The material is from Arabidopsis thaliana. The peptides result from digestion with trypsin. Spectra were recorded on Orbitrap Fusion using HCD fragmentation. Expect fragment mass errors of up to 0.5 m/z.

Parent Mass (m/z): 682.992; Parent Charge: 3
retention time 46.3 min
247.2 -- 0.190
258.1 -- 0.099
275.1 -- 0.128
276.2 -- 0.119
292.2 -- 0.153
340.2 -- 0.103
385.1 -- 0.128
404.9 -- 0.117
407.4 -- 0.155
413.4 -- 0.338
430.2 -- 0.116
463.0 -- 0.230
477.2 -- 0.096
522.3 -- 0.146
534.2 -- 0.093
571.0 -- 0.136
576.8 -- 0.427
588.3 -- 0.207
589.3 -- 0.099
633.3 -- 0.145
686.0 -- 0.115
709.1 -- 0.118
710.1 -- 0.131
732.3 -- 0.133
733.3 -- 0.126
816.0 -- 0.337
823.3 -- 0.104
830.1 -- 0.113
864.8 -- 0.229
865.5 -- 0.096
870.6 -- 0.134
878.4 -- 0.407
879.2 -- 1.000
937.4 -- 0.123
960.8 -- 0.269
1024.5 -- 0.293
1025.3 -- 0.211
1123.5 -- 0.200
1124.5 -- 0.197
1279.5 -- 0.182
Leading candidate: KYPIEHGVVSNWDDMEK, probability 0.99
Modifications: none
Formula: C91H135N23O29S
Theoretical neutral mass: 2045.9517 Da
Termini: one end was not made by the enzyme
Order not shown by the fragments: K1-Y2, I4-E5, W12-D13, M15-K17
Explained peaks: y(15)^2 at 878.4 | b(7)^2 at 413.4 | y(8) at 1024.5 | b(8)^2 at 463.0 | y(8) isotope at 1025.3 | y(9) at 1123.5 | y(11) at 1279.5 | y(3) at 407.4 | b(2) at 292.2 | y(4) at 522.3 | b(6)^2 at 385.1 | b(2)-NH3 at 275.1 | y(7) at 937.4 | y(12)^2 at 709.1 | y(14)^2 at 830.1 | y(6) at 823.3 | y(2)-H2O at 258.1